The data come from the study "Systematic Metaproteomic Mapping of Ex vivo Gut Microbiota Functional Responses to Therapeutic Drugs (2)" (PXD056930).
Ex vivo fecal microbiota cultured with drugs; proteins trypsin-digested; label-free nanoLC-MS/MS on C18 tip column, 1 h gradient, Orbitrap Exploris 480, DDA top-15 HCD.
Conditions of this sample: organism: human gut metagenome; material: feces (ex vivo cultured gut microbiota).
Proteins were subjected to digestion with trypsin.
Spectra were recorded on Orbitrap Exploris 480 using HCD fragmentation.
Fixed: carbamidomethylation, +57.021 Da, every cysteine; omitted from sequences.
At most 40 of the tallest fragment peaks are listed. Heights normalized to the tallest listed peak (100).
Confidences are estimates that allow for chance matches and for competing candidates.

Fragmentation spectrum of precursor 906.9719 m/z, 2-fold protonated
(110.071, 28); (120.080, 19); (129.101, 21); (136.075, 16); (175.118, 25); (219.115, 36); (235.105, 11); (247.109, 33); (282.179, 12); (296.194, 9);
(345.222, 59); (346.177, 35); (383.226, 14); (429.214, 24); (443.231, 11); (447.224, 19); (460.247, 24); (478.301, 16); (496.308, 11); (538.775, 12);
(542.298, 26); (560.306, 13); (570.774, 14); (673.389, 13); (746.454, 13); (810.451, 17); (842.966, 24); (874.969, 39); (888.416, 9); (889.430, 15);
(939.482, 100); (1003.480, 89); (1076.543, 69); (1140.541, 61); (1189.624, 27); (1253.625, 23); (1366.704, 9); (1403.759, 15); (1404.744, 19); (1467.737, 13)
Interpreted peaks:
- y1+ +R, 175.118
- y3+ +GL, 345.222
- y4+ +D, 460.247
- y9+, 1003.480
- y10+ +H, 1140.541
- y10++, 570.774
- y11+ +I, 1253.625
- y12+ +L, 1366.704
- y13+ +T, 1467.737
- b2+ +M(+15.99)V, 247.109
- b3+ +V, 346.177
- b4+ +T, 447.224
- b5+ +L, 560.306
- b6+ +I, 673.389
- b7+ +H, 810.451
- y8-H2O+, 888.416
- y9-CH4SO+, 939.482
- y10-CH4SO+, 1076.543
- y10-CH4SO++, 538.775
- y11-CH4SO+, 1189.624
- y13-CH4SO+, 1403.759
- b3-CH4SO+, 282.179
- b4-CH4SO+, 383.226
- b4-H2O+, 429.214
- b5-CH4SO+, 496.308
- b5-H2O+, 542.298
- b7-CH4SO+, 746.454
- a2+, 219.115
- prec-CH4SO++, 874.969
- imm. H, 110.071
Proposed peptide: M(+15.99)VVTLIHPIAM(+15.99)DDGLR
Confidence: 0.99
Also possible: none close
Mods: oxidation on M1 and oxidation on M11
Elemental formula: C78H133N21O24S2
Error: +1.0 ppm
Backbone bonds with an ion: 9 of 15
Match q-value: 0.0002
Observed mass: 1811.929 Da